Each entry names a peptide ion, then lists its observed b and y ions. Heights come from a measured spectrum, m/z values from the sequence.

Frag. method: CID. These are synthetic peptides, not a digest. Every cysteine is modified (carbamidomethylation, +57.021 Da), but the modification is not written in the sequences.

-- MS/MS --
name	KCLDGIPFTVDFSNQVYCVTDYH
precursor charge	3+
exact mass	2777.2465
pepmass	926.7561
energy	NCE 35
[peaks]
268.11	1% "y4²⁺"
319.14	9% "y2"
344.18	2% "b6²⁺"
402.22	3% "b3"
434.17	12% "y3"
466.24	2% "b8²⁺"
479.19	5% "y7²⁺"
516.76	4% "b9²⁺"
517.24	8% "b4"
535.21	22% "y4"
566.30	9% "b10²⁺"
574.27	7% "b5"
592.76	6% "y9²⁺"
634.28	11% "y5"
649.78	6% "y10²⁺"
687.35	100% "b6"
693.29	5% "y11²⁺"
697.34	6% "b12²⁺"
740.86	14% "b13²⁺"
766.83	11% "y12²⁺"
784.40	12% "b7"
794.31	47% "y6"
797.88	18% "b14²⁺"
824.34	26% "y13²⁺"
861.91	24% "b15²⁺"
873.88	32% "y14²⁺"
911.45	56% "b16²⁺"
931.47	6% "b8"
957.38	72% "y7"
992.98	15% "b17²⁺"
997.93	8% "y16²⁺"
1032.52	13% "b9"
1046.46	76% "y17²⁺"
1056.45	32% "y8"
1103.00	4% "y18²⁺"
1122.53	19% "b19²⁺"
1131.51	33% "y19²⁺"
1131.59	33% "b10"
1173.05	15% "b20²⁺"
1184.50	16% "y9"
1189.03	7% "y20²⁺"
1230.56	16% "b21²⁺"
1245.57	5% "y21²⁺"
1246.61	5% "b11"
1298.55	19% "y10"
1312.10	12% "b22²⁺"
1385.58	15% "y11"
1393.68	10% "b12"
1480.71	5% "b13"
1532.65	5% "y12"
1594.76	3% "b14"
1647.67	8% "y13"
1722.82	1% "b15"
1746.74	2% "y14"
1821.88	1% "b16"

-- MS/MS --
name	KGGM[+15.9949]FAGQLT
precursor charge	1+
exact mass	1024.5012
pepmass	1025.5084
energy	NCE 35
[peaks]
361.21	1% "y3"
390.18	1% "b4"
418.23	1% "y4"
489.27	1% "y5"
537.25	6% "b5"
608.29	12% "b6"
636.34	4% "y6"
665.31	11% "b7"
783.37	3% "y7"
793.37	25% "b8"
840.39	5% "y8"
897.41	16% "y9"
906.45	100% "b9"

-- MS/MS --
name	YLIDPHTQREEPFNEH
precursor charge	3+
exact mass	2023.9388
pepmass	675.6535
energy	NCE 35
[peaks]
200.08	1% "y3²⁺"
277.15	10% "b2"
285.12	1% "y2"
322.15	1% "y5²⁺"
370.19	1% "b6²⁺"
390.24	2% "b3"
399.16	2% "y3"
420.72	1% "b7²⁺"
451.19	2% "y7²⁺"
505.27	10% "b4"
529.24	2% "y8²⁺"
546.23	6% "y4"
562.80	3% "b9²⁺"
593.27	5% "y9²⁺"
602.32	5% "b5"
627.32	5% "b10²⁺"
643.28	17% "y5"
643.79	17% "y10²⁺"
691.84	2% "b11²⁺"
712.32	5% "y11²⁺"
739.38	3% "b6"
740.36	4% "b12²⁺"
760.85	100% "y12²⁺"
772.33	2% "y6"
818.36	30% "y13²⁺"
840.43	3% "b7"
870.92	5% "b14²⁺"
874.90	66% "y14²⁺"
901.37	3% "y7"
931.45	4% "y15²⁺"
935.44	19% "b15²⁺"
968.48	1% "b8"
1057.47	1% "y8"
1124.58	1% "b9"
1185.53	1% "y9"
1253.63	1% "b10"
1286.58	1% "y10"
1382.67	1% "b11"

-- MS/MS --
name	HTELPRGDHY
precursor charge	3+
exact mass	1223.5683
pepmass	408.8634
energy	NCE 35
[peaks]
120.06	2% "b2²⁺"
182.08	60% "y1"
239.11	11% "b2"
241.12	1% "b4²⁺"
246.10	3% "y4²⁺"
319.14	9% "y2"
324.15	2% "y5²⁺"
367.70	6% "b6²⁺"
368.16	12% "b3"
372.67	5% "y6²⁺"
396.21	6% "b7²⁺"
429.22	42% "y7²⁺"
434.17	10% "y3"
453.73	35% "b8²⁺"
481.24	3% "b4"
491.19	7% "y4"
493.74	22% "y8²⁺"
522.25	100% "b9²⁺"
544.26	44% "y9²⁺"
578.29	1% "b5"
647.29	1% "y5"
744.34	5% "y6"
791.42	1% "b7"
857.43	1% "y7"
906.44	5% "b8"

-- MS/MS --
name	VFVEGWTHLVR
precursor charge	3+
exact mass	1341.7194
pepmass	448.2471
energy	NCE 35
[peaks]
159.09	1% "immonium W"
175.12	2% "y1"
247.14	22% "b2"
274.19	1% "y2"
313.19	2% "y5²⁺"
346.21	4% "b3"
387.27	1% "y3"
406.23	1% "y6²⁺"
434.74	8% "y7²⁺"
475.26	1% "b4"
499.26	14% "y8²⁺"
524.33	1% "y4"
532.28	1% "b5"
535.28	1% "b9²⁺"
548.80	100% "y9²⁺"
584.81	1% "b10²⁺"
622.33	13% "y10²⁺"
625.38	1% "y5"
718.36	1% "b6"
811.46	1% "y6"
819.40	1% "b7"
868.48	1% "y7"
997.52	1% "y8"
1069.55	1% "b9"

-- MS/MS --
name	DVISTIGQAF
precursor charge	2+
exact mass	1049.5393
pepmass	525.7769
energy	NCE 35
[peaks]
166.09	31% "y1"
215.10	7% "b2"
237.12	14% "y2"
328.19	10% "b3"
365.18	3% "y3"
415.22	10% "b4"
422.20	54% "y4"
516.27	100% "b5"
535.29	23% "y5"
629.35	44% "b6"
636.34	12% "y6"
686.37	7% "b7"
723.37	23% "y7"
814.43	14% "b8"
836.45	6% "y8"
885.47	45% "b9"
935.52	1% "y9"

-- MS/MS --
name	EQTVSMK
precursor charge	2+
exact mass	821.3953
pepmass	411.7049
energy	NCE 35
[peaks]
147.11	18% "y1"
258.11	3% "b2"
278.15	7% "y2"
283.15	2% "y5²⁺"
347.18	4% "y6²⁺"
359.16	1% "b3"
365.19	100% "y3"
458.22	1% "b4"
464.25	11% "y4"
545.26	1% "b5"
565.30	18% "y5"
676.30	3% "b6"
693.36	2% "y6"

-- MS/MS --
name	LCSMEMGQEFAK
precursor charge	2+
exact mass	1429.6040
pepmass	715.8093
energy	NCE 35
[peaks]
218.15	4% "y2"
274.12	19% "b2"
340.17	1% "y6²⁺"
361.15	8% "b3"
365.22	7% "y3"
405.69	1% "y7²⁺"
470.22	3% "y8²⁺"
492.19	2% "b4"
494.26	13% "y4"
535.74	1% "y9²⁺"
579.25	1% "y10²⁺"
621.24	12% "b5"
622.32	9% "y5"
659.27	28% "y11²⁺"
679.34	53% "y6"
752.28	10% "b6"
809.30	3% "b7"
810.38	42% "y7"
937.36	6% "b8"
939.42	36% "y8"
1066.40	7% "b9"
1070.46	19% "y9"
1157.50	100% "y10"
1213.47	10% "b10"
1284.51	11% "b11"
1317.53	1% "y11"